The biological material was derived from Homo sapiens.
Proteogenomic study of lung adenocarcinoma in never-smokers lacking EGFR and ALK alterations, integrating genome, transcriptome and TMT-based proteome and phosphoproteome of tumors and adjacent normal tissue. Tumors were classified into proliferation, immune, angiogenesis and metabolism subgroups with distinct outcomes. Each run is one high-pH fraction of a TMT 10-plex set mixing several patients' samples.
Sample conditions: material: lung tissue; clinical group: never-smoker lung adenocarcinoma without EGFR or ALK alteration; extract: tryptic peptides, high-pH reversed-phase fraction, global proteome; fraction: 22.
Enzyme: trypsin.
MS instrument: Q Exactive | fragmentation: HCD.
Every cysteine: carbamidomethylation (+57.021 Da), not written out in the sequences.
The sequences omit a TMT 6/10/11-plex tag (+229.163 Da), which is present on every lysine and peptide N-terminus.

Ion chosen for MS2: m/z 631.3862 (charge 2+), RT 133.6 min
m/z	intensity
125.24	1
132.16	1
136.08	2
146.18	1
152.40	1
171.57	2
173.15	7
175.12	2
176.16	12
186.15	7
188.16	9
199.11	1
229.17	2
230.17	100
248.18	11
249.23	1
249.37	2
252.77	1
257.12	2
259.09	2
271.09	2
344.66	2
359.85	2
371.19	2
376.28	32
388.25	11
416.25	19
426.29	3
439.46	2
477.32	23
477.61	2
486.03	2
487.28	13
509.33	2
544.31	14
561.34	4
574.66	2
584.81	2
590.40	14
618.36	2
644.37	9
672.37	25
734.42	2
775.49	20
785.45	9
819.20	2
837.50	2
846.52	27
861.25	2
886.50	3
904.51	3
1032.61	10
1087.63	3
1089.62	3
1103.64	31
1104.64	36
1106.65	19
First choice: WAGQLTK (confident)
Modified residues: only the fixed ones; Formula: C53[13C]8H98N12[15N]2O14; Calculated mass: 1260.7596 Da; Matched intensity: 59%; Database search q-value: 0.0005; Species: Homo sapiens; Cleavage: one end was not made by the enzyme; Residues whose order the peaks leave open: none
Ion assignments: 230.17 = intact tag | 376.28 = y1 | 846.52 = y6 | 672.37 = b4 | 477.32 = y2 | 775.49 = y5 | 416.25 = b1 | 544.31 = b3 | 590.40 = y3 | 487.28 = b2 | 785.45 = b5 | 644.37 = a4 | 886.50 = b6 | 257.12 = int AGQ